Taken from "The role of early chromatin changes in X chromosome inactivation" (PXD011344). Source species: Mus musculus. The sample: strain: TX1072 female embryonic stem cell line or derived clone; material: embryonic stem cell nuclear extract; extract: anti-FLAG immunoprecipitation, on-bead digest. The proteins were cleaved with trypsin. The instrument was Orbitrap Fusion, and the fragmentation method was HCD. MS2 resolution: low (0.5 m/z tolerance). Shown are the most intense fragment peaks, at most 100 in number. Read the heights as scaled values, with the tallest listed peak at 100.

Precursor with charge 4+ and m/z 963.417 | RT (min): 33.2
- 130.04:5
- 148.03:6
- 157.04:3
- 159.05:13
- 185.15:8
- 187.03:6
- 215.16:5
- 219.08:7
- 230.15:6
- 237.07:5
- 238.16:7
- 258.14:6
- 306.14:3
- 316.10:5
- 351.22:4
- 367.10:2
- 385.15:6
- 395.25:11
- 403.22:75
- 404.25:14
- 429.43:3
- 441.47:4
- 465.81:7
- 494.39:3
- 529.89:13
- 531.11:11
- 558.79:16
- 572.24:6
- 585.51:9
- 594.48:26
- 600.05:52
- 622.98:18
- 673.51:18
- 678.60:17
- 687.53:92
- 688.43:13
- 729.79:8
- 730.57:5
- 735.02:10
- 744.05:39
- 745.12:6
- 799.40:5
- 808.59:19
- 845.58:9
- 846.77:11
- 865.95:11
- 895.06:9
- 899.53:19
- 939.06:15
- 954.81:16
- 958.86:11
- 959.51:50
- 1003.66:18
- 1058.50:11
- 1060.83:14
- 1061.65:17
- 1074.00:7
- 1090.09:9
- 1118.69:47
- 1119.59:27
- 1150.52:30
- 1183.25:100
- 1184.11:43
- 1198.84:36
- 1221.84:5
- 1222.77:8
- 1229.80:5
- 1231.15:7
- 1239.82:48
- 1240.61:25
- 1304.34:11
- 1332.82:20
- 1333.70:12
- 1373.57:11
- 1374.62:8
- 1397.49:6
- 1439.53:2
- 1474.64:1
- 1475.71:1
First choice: WAHDKFSGEEGEIEDDESGTENREEKDSLQPSAE [very strong, 99%]
Backbone bonds with an ion: 15 of 33 | From protein: Thyroid hormone receptor-associated protein 3 (Thrap3, Q569Z6) | Position in protein: 918-951 | Organism: Mus musculus | Order taken from the database: W1-A2, D4-E9, S18-Q30
Fragment ions:
130.04	y1-H2O
148.03	y1
159.05	imm W
219.08	y2
230.15	a2
258.14	b2
306.14	y3
367.10	a3
385.15	y4-H2O
395.25	b3
403.22	y4
404.25	y4 M+1
529.89	b9^2+
594.48	b10^2+
622.98	b11^2+
687.53	b12^2+
744.05	b13^2+
808.59	b14^2+
865.95	b15^2+
939.06	y17^2+
1003.66	y18^2+
1058.50	b9
1060.83	y19^2+
1118.69	y20^2+
1150.52	b30^3+
1183.25	y21^2+
1198.84	y32^3+
1239.82	y22^2+
1304.34	y23^2+
1332.82	y24^2+
1373.57	b12
1397.49	y25^2+